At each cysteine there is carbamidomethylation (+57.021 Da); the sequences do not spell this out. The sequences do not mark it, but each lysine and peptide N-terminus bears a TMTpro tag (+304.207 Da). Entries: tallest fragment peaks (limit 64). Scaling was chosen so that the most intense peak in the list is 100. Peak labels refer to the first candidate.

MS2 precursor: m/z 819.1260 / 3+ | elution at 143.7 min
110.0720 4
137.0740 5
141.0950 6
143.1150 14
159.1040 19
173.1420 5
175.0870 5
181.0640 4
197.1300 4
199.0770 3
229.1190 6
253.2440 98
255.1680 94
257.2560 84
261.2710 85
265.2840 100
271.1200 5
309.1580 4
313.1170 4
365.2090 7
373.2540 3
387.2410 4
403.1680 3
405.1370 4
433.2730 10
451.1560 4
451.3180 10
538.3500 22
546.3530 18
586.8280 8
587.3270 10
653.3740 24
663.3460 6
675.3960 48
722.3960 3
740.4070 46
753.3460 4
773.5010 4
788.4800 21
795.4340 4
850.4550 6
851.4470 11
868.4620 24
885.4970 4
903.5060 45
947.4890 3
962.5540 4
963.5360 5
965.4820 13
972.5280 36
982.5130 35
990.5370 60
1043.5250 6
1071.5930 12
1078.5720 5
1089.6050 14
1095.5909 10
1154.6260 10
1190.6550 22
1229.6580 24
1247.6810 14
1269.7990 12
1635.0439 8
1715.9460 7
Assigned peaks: 229.1190 int LD; 433.2730 b_1+; 451.3180 y_1+; 538.3500 y_2+; 546.3530 b_2+; 653.3740 y_3+; 675.3960 b_3+; 722.3960 y_4-H2O+; 740.4070 y_4+; 788.4800 b_4+; 850.4550 y_5-H2O+; 851.4470 y_5-NH3+; 868.4620 y_5+; 885.4970 b_5-H2O+; 903.5060 b_5+; 965.4820 y_6-NH3+; 972.5280 b_6-H2O+; 982.5130 y_6+; 990.5370 b_6+; 1071.5930 b_7-H2O+; 1078.5720 y_7-NH3+; 1089.6050 b_7+; 1095.5909 y_7+; 1190.6550 b_8+; 1229.6580 b_9-H2O+; 1247.6810 b_9+; 1715.9460 b_13+
Peptide: QLELDSVTGLLNQSDSK, secure, 99%
Share of listed intensity explained: 46%; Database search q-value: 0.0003; Cleavage: one end was not made by the enzyme; Residues the ladder does not order: none

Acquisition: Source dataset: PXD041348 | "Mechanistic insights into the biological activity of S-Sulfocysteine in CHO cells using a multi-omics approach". Species: Cricetulus griseus. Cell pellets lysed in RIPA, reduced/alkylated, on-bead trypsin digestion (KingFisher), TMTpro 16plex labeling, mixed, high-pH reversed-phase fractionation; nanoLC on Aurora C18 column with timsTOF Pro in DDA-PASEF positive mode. The sample: run type: fraction series; strain: CHO-K1 GS; material: cells; extract: tryptic peptides, high pH reversed-phase fraction; fraction: fraction 3. The peptides result from digestion with trypsin. MS/MS acquired on timsTOF Pro.